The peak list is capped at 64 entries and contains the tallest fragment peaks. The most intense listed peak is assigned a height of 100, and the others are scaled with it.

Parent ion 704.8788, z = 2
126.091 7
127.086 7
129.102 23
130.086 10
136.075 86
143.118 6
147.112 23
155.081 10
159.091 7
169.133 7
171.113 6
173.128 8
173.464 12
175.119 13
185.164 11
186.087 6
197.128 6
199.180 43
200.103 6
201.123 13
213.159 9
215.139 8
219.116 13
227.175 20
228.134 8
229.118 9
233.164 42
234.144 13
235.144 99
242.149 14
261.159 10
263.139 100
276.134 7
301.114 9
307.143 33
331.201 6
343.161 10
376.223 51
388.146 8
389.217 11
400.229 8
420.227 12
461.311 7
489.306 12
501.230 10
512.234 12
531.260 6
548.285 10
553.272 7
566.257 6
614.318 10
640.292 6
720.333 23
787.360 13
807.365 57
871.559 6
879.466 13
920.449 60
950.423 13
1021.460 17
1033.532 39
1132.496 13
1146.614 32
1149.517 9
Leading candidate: YVIILSGDQIC[+57.0215]K
Posterior probability: 0.99
Other candidates: none
Precursor mass error: -0.1 ppm
Bond coverage: 9 of 11
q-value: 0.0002
Stretches of unproven order: Y1-V2, G7-D8
Fragment annotation: [(129.102, "y(1)-H2O"), (130.086, "y(1)-NH3"), (136.075, "imm. Y"), (147.112, "y(1)"), (173.128, "int. LS-CO"), (185.164, "int. VI-CO"), (199.180, "int. II-CO"), (201.123, "int. LS"), (213.159, "int. VI"), (227.175, "int. II"), (235.144, "a(2)"), (242.149, "int. QI"), (263.139, "b(2)"), (301.114, "int. GDQ"), (307.143, "y(2)"), (376.223, "b(3)"), (388.146, "int. SGDQ"), (420.227, "y(3)"), (461.311, "a(4)"), (489.306, "b(4)"), (531.260, "y(4)-NH3"), (548.285, "y(4)"), (720.333, "y(6)"), (807.365, "y(7)"), (920.449, "y(8)"), (1033.532, "y(9)"), (1146.614, "y(10)")]

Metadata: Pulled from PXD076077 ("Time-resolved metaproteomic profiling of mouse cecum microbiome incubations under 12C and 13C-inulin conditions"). The protease used was trypsin. MS instrument: Orbitrap Fusion | fragmentation: HCD.